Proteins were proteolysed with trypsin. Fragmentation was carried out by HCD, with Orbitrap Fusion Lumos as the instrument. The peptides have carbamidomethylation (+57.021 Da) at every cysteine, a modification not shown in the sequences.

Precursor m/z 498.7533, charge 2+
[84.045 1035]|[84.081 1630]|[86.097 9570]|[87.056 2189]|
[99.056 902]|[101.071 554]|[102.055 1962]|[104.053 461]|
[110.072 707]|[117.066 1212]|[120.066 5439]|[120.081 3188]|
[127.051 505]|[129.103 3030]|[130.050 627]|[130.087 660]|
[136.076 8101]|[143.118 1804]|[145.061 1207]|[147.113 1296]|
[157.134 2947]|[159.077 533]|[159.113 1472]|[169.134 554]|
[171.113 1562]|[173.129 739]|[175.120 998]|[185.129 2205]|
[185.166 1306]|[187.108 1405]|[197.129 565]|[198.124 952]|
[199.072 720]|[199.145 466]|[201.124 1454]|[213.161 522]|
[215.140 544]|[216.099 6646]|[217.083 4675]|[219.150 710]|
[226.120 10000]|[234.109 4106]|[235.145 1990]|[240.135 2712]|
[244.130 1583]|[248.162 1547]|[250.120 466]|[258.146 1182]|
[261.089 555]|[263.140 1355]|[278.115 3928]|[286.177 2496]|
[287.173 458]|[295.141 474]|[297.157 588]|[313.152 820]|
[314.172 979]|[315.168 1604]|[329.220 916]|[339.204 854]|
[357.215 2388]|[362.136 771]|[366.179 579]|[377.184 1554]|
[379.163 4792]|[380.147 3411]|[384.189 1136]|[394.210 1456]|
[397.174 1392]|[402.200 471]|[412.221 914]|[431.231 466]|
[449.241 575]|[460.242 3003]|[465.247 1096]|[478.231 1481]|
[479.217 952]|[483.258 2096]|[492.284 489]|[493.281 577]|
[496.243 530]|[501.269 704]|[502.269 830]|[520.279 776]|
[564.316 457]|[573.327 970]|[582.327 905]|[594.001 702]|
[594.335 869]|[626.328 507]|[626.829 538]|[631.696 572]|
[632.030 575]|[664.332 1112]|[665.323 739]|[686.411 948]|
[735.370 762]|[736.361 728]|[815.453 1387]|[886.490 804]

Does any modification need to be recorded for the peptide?
None to report.

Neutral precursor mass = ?
The m/z less the proton mass (1.00728), all multiplied by 2, is 995.492 Da.

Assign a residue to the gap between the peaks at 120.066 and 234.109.
Spacing 114.043 -> asparagine (N), residue mass 114.043.

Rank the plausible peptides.
GSVASVVYNT
ID confidence: very strong, 99%
Lower-ranked matches: none close

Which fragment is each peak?
Imm-N 87.056, y1-H2O 102.055, a2 117.066, y1 120.066, b2-H2O 127.051, Imm-Y 136.076, internal VA-CO 143.118, b2 145.061, internal AS 159.077, internal SV-CO 159.113, internal VA 171.113, internal SV 187.108, internal VV 199.145, y2-H2O 216.099, y2-NH3 217.083, b3-H2O 226.120, y2 234.109, internal VY-CO 235.145, internal SVA-H2O 240.135, b3 244.130, internal YN-CO 250.120, internal SVA 258.146, internal VY 263.140, internal YN 278.115, internal SVV 286.177, a4 287.173, b4-H2O 297.157, b4 315.168, internal VASV 357.215, internal VYN 377.184, y3-H2O 379.163, y3-NH3 380.147, b5-H2O 384.189, y3 397.174, b5 402.200, internal SVVY 449.241, y4-H2O 478.231, y4-NH3 479.217, b6-H2O 483.258, y4 496.243, b6 501.269, b7-H2O 582.327, y6-H2O 664.332, y6-NH3 665.323, y7-H2O 735.370, y7-NH3 736.361